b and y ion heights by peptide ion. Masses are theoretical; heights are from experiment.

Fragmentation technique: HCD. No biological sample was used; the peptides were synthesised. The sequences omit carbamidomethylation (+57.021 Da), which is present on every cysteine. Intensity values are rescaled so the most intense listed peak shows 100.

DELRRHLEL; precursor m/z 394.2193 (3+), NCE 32
132.1019	50	y(1)
245.0768	10	b(2)
261.1445	3	y(2)
335.6852	30	b(5)(2+)
404.2146	100	b(6)(2+)
412.2485	17	y(6)(2+)
460.7567	30	b(7)(2+)
468.7905	20	y(7)(2+)
511.2875	84	y(4)
514.2620	3	b(4)
525.2780	51	b(8)(2+)
533.3118	10	y(8)(2+)
670.3631	35	b(5)
807.4220	3	b(6)

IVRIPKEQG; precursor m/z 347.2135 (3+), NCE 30
185.1341	15	b(3)(2+)
204.0979	14	y(2)
213.1598	7	b(2)
279.6477	1	y(5)(2+)
290.2025	3	b(5)(2+)
333.1405	4	y(3)
369.2609	100	b(3)
414.2403	18	y(7)(2+)
418.7713	8	b(7)(2+)
461.2354	10	y(4)
463.7745	94	y(8)(2+)
482.3449	18	b(4)
558.2882	19	y(5)
671.3723	4	y(6)
707.4927	3	b(6)

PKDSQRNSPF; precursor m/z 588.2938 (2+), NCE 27
226.1550	27	b(2)
263.1390	36	y(2)
341.1819	9	b(3)
457.2279	9	b(8)(2+)
505.7543	27	b(9)(2+)
539.7675	55	y(9)(2+)
835.4057	27	y(7)
913.4486	27	b(8)
950.4326	100	y(8)
1078.5276	18	y(9)

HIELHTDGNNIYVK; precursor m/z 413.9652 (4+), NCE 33
147.1128	100	y(1)
205.1259	2	y(3)(2+)
246.1812	52	y(2)
251.1503	48	b(2)
261.6679	2	y(4)(2+)
315.6715	21	b(5)(2+)
366.1954	15	b(6)(2+)
377.8441	1	b(10)(3+)
380.1928	24	b(3)
409.2445	92	y(3)
423.7089	38	b(7)(2+)
425.2227	1	y(11)(3+)
452.2196	35	b(8)(2+)
493.2769	29	b(4)
509.2411	62	b(9)(2+)
522.3286	5	y(4)
566.2625	29	b(10)(2+)
630.3358	12	b(5)
731.3835	3	b(6)
903.4319	2	b(8)
1017.4749	3	b(9)

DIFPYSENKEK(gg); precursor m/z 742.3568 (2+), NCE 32
229.1183	39	b(2)
376.1867	6	b(3)
518.2933	7	y(3)
554.7671	62	y(8)(2+)
628.3013	20	y(9)(2+)
632.3362	11	y(4)
761.3788	11	y(5)
848.4108	53	y(6)
1011.4742	37	y(7)
1108.5270	100	y(8)
1255.5953	9	y(9)